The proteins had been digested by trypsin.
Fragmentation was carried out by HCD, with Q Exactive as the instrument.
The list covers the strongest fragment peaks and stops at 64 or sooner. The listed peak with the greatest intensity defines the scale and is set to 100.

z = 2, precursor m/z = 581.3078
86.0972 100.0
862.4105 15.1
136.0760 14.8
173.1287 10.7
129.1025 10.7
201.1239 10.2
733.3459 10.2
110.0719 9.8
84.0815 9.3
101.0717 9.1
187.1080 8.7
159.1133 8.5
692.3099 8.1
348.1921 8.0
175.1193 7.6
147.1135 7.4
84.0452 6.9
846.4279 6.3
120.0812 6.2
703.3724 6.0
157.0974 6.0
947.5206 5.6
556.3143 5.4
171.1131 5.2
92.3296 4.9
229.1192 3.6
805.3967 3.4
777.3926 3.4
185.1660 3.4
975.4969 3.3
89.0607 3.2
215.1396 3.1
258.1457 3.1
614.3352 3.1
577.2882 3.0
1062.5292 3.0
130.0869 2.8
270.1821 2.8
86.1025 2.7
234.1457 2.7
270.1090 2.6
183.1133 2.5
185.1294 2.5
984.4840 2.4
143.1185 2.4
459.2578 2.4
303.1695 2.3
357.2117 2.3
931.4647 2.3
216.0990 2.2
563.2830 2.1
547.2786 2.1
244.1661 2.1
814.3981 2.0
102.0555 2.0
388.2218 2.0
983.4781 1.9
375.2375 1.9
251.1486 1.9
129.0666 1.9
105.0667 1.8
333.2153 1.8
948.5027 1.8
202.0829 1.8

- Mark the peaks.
  y1 +K: 147.1135
y2 +S: 234.1457
y3 +V: 333.2153
y5 +ED: 577.2882
y6 +D: 692.3099
y7 +L: 805.3967
y8 +G: 862.4105
y9 +L: 975.4969
y10 +S: 1062.5292
b2 +VS: 187.1080
b4 +LG: 357.2117
y1-H2O: 129.1025
y1-NH3: 130.0869
a2: 159.1133
internal-LG-CO: 143.1185
internal-LG: 171.1131
internal-SL-CO: 173.1287
internal-SL-H2O: 183.1133
internal-SL: 201.1239
internal-LD: 229.1192
internal-SLG: 258.1457
Imm-E-H2O: 84.0452
Imm-K-NH3: 84.0815
Imm-L/I: 86.0972
Imm-E: 102.0555

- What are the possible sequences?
  VSLGLDEDVSK (very high)